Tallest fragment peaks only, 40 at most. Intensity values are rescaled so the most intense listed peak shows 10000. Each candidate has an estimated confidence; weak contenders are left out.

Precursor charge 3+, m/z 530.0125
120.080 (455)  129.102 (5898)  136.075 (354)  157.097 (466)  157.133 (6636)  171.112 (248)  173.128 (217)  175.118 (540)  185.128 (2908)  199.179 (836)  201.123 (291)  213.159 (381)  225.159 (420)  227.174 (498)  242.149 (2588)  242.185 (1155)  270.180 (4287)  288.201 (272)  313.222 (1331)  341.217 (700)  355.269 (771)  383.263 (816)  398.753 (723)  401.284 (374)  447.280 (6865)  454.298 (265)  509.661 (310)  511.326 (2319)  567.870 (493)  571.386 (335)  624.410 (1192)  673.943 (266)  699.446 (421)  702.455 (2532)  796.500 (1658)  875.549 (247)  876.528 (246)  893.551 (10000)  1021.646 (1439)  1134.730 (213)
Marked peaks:
y1+ +R 175.12
y2+ +I 288.20
y3+ +L 401.28
y5+ +GL 571.39
y7+ +GA 699.45
y8+ +P 796.50
y8++ 398.75
y9+ +P 893.55
y9++ 447.28
y10+ +K 1021.65
y10++ 511.33
y11+ +I 1134.73
y11++ 567.87
y12++ +L 624.41
y13++ +V 673.94
y14++ +G 702.46
b2+ +AL 185.13
b3+ +G 242.15
b4+ +V 341.22
b5+ +L 454.30
y9-NH3+ 876.53
a2+ 157.13
a4+ 313.22
int GV-CO 129.10
int GV 157.10
int LG 171.11
int LI-CO 199.18
int VL 213.16
int LI 227.17
int IK 242.19
int LGV 270.18
int LIK 355.27
int LGVL 383.26
Leading candidate: ALGVLIKPPGAGLLIR [99%]
Formula: C75H134N20O17 | Precursor mass error: -5.0 ppm | Intensity explained: 96% | Cleavages seen: 12 of 15 | Order taken from the database: A1-L2, G10-A11, G12-L13

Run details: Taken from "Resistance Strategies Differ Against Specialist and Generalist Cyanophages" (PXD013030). Conditions of this sample: organism: Synechococcus; treatment: cyanophage infection. Digestion: trypsin. Tandem mass spectra were obtained on Q Exactive by means of HCD fragmentation.